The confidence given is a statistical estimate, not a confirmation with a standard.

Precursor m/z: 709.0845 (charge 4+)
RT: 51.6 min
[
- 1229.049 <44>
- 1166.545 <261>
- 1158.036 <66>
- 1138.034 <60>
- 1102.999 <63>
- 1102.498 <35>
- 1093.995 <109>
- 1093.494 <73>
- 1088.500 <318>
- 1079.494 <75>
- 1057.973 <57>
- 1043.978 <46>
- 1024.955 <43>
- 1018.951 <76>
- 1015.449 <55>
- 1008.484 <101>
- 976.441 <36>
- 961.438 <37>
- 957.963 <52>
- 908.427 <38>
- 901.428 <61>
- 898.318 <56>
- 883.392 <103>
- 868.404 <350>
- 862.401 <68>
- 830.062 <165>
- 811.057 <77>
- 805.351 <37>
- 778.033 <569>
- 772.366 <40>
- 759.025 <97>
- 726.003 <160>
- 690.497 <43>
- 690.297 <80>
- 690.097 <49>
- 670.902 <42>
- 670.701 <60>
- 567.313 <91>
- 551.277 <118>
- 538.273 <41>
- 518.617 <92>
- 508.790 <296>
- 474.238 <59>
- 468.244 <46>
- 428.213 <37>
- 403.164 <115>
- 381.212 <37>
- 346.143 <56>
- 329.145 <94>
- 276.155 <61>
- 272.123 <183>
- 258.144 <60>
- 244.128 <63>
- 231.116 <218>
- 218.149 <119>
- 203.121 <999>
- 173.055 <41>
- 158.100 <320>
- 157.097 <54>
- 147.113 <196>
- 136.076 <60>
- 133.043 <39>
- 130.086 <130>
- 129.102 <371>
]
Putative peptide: MVDGVGVC[Carbamidomethyl]TVC[Carbamidomethyl]ARVC[Carbamidomethyl]HRGHDVSYAK (confidence 99%)
Chemical formula: C116H189N39O36S4; Explained intensity: 69%; Backbone bonds with an ion: 15 of 24; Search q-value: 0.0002; Source protein: Protein purity of essence (LOC113494523, A0A7E5VK81); Residues: 1764-1788
What each peak is:
129.102 y1-H2O
130.086 y1-NH3
133.043 immonium C(cam)
136.076 immonium Y
147.113 y1
157.097 int GV
173.055 int DG
203.121 a2
218.149 y2
231.116 b2
272.123 int VDG
329.145 int DGVG
346.143 b3
381.212 y3
403.164 b4
468.244 y4
567.313 y5
726.003 y18+++
759.025 y19+++
778.033 y20+++
811.057 y21+++
830.062 y22+++
868.404 y23+++
901.428 y24+++
908.427 y15++
957.963 y16++
1008.484 y17++
1079.494 y18-H2O++
1088.500 y18++
1138.034 y19++
1158.036 y20-NH3++
1166.545 y20++

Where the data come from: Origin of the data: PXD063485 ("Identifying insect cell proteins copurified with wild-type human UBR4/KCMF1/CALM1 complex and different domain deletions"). The sample analysed here came from Trichoplusia ni. The sample: strain: High Five cells; material: purified recombinant human UBR4/KCMF1/CALM1 complex with copurified insect proteins; extract: HisTrap affinity and size-exclusion purification. Proteins were digested with trypsin. The instrument in this experiment was Orbitrap Exploris 480; ions were fragmented by HCD.